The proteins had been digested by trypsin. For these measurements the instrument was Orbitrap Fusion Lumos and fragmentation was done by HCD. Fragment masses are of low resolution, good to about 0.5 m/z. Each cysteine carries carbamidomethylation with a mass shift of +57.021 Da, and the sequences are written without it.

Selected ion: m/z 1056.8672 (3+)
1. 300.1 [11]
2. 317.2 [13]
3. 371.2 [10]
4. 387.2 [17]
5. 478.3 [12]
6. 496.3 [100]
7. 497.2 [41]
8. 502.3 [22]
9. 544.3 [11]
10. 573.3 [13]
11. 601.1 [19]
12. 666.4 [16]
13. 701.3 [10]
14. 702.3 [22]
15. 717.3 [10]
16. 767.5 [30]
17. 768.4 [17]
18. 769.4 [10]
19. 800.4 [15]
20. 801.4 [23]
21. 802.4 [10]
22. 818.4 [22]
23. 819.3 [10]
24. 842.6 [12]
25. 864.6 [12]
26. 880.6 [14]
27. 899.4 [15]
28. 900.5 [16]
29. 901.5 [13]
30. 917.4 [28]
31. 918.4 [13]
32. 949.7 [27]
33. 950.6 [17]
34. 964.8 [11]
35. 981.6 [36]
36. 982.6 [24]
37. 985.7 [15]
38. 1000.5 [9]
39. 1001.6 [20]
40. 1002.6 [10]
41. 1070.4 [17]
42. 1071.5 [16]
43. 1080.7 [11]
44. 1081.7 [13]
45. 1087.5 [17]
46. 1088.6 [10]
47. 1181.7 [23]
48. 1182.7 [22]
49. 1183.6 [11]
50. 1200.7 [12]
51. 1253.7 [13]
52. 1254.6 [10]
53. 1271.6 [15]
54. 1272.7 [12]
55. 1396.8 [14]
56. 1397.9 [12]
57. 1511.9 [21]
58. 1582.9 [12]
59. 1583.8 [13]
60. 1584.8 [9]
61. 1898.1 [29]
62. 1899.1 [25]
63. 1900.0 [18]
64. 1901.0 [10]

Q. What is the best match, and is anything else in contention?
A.
* QGMASDEVVIGLAPAFADSQTVTITGIPHDK, very strong

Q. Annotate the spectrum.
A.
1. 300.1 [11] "b3-NH3"
2. 317.2 [13] "b3"
3. 371.2 [10] "b4-NH3"
4. 387.2 [17] "none"
5. 478.3 [12] "y4-H2O"
6. 496.3 [100] "y4"
7. 497.2 [41] "y4+i"
8. 502.3 [22] "none"
9. 544.3 [11] "b11²⁺"
10. 573.3 [13] "b6-NH3"
11. 601.1 [19] "y17³⁺ or b12²⁺"
12. 666.4 [16] "y6"
13. 701.3 [10] "b7-H2O"
14. 702.3 [22] "b7-NH3"
15. 717.3 [10] "none"
16. 767.5 [30] "y7"
17. 768.4 [17] "y7+i"
18. 769.4 [10] "none"
19. 800.4 [15] "b8-H2O"
20. 801.4 [23] "b8-NH3"
21. 802.4 [10] "b8-NH3+i"
22. 818.4 [22] "b8"
23. 819.3 [10] "b8+i"
24. 842.6 [12] "none"
25. 864.6 [12] "none"
26. 880.6 [14] "y8"
27. 899.4 [15] "b9-H2O"
28. 900.5 [16] "none"
29. 901.5 [13] "none"
30. 917.4 [28] "b9"
31. 918.4 [13] "b9+i"
32. 949.7 [27] "y18²⁺"
33. 950.6 [17] "none"
34. 964.8 [11] "none"
35. 981.6 [36] "y9"
36. 982.6 [24] "y9+i"
37. 985.7 [15] "none"
38. 1000.5 [9] "none"
39. 1001.6 [20] "none"
40. 1002.6 [10] "none"
41. 1070.4 [17] "none"
42. 1071.5 [16] "none"
43. 1080.7 [11] "y10"
44. 1081.7 [13] "none"
45. 1087.5 [17] "b11"
46. 1088.6 [10] "b11+i"
47. 1181.7 [23] "y11"
48. 1182.7 [22] "none"
49. 1183.6 [11] "none"
50. 1200.7 [12] "b12"
51. 1253.7 [13] "b13-H2O"
52. 1254.6 [10] "none"
53. 1271.6 [15] "b13"
54. 1272.7 [12] "b13+i"
55. 1396.8 [14] "y13"
56. 1397.9 [12] "y13+i"
57. 1511.9 [21] "y14 or b30²⁺"
58. 1582.9 [12] "y15"
59. 1583.8 [13] "y15+i"
60. 1584.8 [9] "none"
61. 1898.1 [29] "y18"
62. 1899.1 [25] "y18+i"
63. 1900.0 [18] "none"
64. 1901.0 [10] "none"

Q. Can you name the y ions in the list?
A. y4, y6, y7, y8, y9, y10, y11, y13, y15 and y18.

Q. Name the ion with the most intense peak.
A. m/z 496.3, ion y4, the last 4 residues (PHDK), charge 1+.